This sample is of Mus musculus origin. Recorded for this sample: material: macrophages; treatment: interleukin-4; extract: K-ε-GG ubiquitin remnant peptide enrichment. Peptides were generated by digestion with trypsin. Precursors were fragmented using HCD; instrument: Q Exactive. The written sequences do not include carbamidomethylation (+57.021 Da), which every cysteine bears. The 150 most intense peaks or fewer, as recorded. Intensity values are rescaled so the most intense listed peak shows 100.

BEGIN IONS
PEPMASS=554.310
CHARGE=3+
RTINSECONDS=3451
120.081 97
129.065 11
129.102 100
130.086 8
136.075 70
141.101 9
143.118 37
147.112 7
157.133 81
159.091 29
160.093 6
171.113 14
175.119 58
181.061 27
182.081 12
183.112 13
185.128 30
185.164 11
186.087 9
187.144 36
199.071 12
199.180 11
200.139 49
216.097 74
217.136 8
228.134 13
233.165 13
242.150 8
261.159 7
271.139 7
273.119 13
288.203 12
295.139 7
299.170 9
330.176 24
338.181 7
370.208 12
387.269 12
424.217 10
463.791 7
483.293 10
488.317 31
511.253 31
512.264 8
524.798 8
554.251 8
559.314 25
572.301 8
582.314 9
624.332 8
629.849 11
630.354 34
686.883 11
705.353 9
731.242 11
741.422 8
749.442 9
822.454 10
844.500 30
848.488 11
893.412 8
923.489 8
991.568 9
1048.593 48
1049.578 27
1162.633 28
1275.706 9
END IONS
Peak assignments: {"175.119": "y1 +R", "288.203": "y2 +L", "387.269": "y3 +V", "488.317": "y4 +T", "844.500": "y6 +NK[GG]", "991.568": "y7 +F", "1048.593": "y8 +G", "524.798": "y8++", "1162.633": "y9 +N", "1275.706": "y10 +L", "216.097": "b2 +SQ", "273.119": "b3 +G", "629.849": "y10-NH3++", "199.071": "b2-NH3", "299.170": "internal QGI", "120.081": "imm F"}
First choice: SQGILNGFNK[GG]TVLR
Assignment confidence: near certain
Modified residues: a diglycine remnant of ubiquitin on K10
Formula: C72H121N23O22
Monoisotopic mass: 1659.9057 Da
Share of listed intensity explained: 33%
Bond coverage: 11 of 13
Protein: Protein unc-93 homolog B1 (Unc93b1, Q8VCW4)
Precursor neutral mass: 1659.908 Da
Residues the ladder does not order: S1-Q2, N9-K10